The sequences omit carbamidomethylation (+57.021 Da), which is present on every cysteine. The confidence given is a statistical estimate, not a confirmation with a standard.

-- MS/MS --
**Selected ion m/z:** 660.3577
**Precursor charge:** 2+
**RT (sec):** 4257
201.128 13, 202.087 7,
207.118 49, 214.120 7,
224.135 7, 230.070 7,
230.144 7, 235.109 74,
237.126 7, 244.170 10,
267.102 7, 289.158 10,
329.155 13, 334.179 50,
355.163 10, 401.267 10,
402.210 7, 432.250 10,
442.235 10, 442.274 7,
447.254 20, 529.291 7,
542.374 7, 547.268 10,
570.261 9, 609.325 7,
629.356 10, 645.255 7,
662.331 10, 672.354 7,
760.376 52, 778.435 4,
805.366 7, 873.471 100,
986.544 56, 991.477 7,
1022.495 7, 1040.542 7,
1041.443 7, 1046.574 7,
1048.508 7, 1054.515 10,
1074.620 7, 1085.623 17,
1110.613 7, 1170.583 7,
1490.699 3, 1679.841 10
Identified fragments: y_4 (432.250), y_5 (547.268), y_7 (760.376), y_8 (873.471), y_9 (986.544), y_10 (1085.623), b_2 (235.109), b_3 (334.179), b_4 (447.254), internal-VN (214.120)
Rank 1: SFVLLVNDLDGK
Confidence in the match: 0.90
Competing matches: nothing close
PTMs: none
Molecular formula: C60H98N14O19
Calculated mass: 1318.7133 Da
Share of listed intensity explained: 54%
Backbone bonds with an ion: 6 of 11
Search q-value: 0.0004
Precursor neutral mass: 1318.701 Da

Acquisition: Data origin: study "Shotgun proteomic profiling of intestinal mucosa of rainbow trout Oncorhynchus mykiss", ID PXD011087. Biological source: Oncorhynchus mykiss. Sample conditions: material: posterior intestinal mucosa; treatment: Yersinia ruckeri biotype 2 (A7959-11) bath exposure; time: 3 days post exposure; extract: FASP tryptic digest. Proteins were digested with trypsin. What were the spectra measured on? TripleTOF 5600.